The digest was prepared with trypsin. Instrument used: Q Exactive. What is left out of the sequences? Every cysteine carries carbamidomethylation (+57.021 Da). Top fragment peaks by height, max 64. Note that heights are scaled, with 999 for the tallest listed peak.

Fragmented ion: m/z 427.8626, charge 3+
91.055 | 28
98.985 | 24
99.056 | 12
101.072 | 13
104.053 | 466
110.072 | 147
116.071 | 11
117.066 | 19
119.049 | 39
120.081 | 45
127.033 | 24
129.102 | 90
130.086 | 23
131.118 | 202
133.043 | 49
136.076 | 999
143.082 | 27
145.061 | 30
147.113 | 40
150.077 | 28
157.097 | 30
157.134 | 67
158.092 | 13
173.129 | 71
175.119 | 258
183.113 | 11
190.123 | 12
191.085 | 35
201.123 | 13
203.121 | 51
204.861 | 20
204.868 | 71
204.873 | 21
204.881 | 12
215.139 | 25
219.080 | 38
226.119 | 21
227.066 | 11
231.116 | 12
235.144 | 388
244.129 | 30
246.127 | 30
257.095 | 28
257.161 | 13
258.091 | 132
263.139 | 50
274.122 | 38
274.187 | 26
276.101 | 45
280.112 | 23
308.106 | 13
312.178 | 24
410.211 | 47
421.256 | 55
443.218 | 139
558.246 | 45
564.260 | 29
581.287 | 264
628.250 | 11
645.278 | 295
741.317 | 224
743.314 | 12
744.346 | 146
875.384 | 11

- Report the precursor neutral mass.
  It is 1280.566 Da, since (m/z − 1.00728) × 3 gives that value.

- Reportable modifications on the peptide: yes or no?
  No, there is none to report.

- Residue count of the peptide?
  11 residues in total.

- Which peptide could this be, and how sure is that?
  YVGSMVSDMHR
Estimated confidence: near certain
Not ruled out: none

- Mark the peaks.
  104.053 is imm M, 110.072 is imm H, 117.066 is internal-GS-CO, 129.102 is internal-VG-CO, 136.076 is imm Y, 145.061 is internal-GS, 157.097 is internal-VG, 158.092 is y1-NH3, 175.119 is y1, 191.085 is internal-SM-CO, 203.121 is internal-MV-CO, 219.080 is internal-SM, 226.119 is internal-VGS-H2O, 231.116 is internal-MV, 235.144 is a2, 244.129 is internal-VGS, 258.091 is internal-GSM-H2O, 263.139 is b2, 276.101 is internal-GSM, 312.178 is y2, 443.218 is y3, 558.246 is y4, 628.250 is y5-NH3, 645.278 is y5, 744.346 is y6, 875.384 is y7